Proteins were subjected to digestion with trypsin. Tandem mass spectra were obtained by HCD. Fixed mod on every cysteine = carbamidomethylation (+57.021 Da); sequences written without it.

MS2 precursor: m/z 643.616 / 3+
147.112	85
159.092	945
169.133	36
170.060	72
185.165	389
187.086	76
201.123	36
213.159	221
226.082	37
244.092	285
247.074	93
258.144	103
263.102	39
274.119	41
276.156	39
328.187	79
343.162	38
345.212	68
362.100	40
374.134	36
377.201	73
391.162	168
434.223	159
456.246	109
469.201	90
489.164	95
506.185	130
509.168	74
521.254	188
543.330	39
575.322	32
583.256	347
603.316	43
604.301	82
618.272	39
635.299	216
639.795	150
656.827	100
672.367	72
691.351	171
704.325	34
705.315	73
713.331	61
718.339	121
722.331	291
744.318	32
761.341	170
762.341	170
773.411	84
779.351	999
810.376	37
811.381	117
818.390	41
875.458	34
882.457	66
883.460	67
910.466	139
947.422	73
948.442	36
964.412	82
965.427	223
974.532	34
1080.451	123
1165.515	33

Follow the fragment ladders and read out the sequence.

Neutral precursor mass: 1927.826 Da, from m/z 643.616 at charge 3+.

Stepping through the y ions from the C-terminus, beginning from water plus a proton (19.018):
y1 147.112: +128.094 = K
y2 276.156: +129.044 = E
y3 377.201: +101.045 = T
y4 434.223: +57.022 = G
y5 521.254: +87.031 = S
y6 635.299: +114.045 = N
y7 722.331: +87.032 = S
y8 779.351: +57.020 = G
y9 965.427: +186.076 = W
y10 1080.451: +115.024 = D
Last y ion to MH+: 848.38 = residues not identified by this step

The b series is read from the N-terminus and starts from a proton (1.007):
b2 213.159: +212.152 = a gap that may be L/I + V (this step gives no order)
b3 328.187: +115.028 = D
b4 456.246: +128.059 = Q
b5 603.316: +147.070 = F
b6 718.339: +115.023 = D
b8 964.412: +246.073 = a gap that may be D + M (this step gives no order)

From b 718.339, y 1080.451 and the neutral mass: 131.05 = M

Result: [gap 212.152]DQFDMDWGSNSGTEK, incomplete where a mass is shown.

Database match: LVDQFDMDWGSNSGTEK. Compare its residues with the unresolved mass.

212.152 Da is LV, whose residues add up to 212.152.
Peptide mass: 1927.826 Da (calculated).

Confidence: 0.99
Fragment annotation: y1 at 147.112, y2 at 276.156, y3 at 377.201, y4 at 434.223, y5 at 521.254, y6 at 635.299, y7 at 722.331, y8 at 779.351, y9 at 965.427, y10 at 1080.451, b2 at 213.159, b3 at 328.187, b4 at 456.246, b5 at 603.316, b6 at 718.339, b8 at 964.412, y2-H2O at 258.144, y6-NH3 at 618.272, y7-H2O at 704.325, y7-NH3 at 705.315, y8-H2O at 761.341, y9-H2O at 947.422, a2 at 185.165, internal DQ at 244.092, internal DM at 247.074, internal FD at 263.102, internal VDQ at 343.162, internal DMD at 362.100, internal DQF at 391.162, internal DQFD at 506.185, internal FDMD at 509.168, immonium W at 159.092